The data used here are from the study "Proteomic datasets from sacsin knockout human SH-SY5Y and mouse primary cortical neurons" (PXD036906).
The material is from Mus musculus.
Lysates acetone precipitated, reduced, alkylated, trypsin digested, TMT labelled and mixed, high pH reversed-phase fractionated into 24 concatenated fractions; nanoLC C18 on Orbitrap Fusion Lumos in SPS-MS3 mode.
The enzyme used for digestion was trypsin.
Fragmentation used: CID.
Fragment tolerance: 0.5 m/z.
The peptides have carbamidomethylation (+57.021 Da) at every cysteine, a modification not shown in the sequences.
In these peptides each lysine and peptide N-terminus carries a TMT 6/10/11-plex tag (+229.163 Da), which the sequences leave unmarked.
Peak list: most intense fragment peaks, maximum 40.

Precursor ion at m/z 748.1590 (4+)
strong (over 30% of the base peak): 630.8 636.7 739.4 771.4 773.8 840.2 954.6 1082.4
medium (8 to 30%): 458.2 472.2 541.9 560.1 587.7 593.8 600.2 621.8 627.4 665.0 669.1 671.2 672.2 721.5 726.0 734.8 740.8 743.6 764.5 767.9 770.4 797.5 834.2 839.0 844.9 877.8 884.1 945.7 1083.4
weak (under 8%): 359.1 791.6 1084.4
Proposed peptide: LDLERETIELVHTEPTNVAQLPSR (very high)
Modified residues: only the fixed ones; Chemical formula: C127[13C]4H218N35[15N]O43; Calculated monoisotopic mass: 2988.6083 Da; Explained intensity: 68%; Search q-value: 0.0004; Residues the ladder does not order: L1-D2, L3-E9, P15-T16, P22-R24
Peak identities: 359.1 [y3] | 472.2 [y4] | 600.2 [y5] | 671.2 [y6] | 770.4 [y7] | 884.1 [y8] | 1082.4 [y10] | 541.9 [y10²⁺] | 844.9 [y22³⁺] | 458.2 [b2] | 665.0 [b9²⁺] | 721.5 [b10²⁺] | 771.4 [b11²⁺] | 560.1 [b12³⁺] | 593.8 [b13³⁺] | 954.6 [b14²⁺] | 636.7 [b14³⁺] | 740.8 [b17³⁺] | 773.8 [b18³⁺] | 797.5 [b19³⁺] | 840.2 [b20³⁺] | 669.1 [y18³⁺ or b15³⁺] | 743.6 [precursor-H2O⁴⁺] | 672.2 [y6 M+1] | 1083.4 [y10 M+1]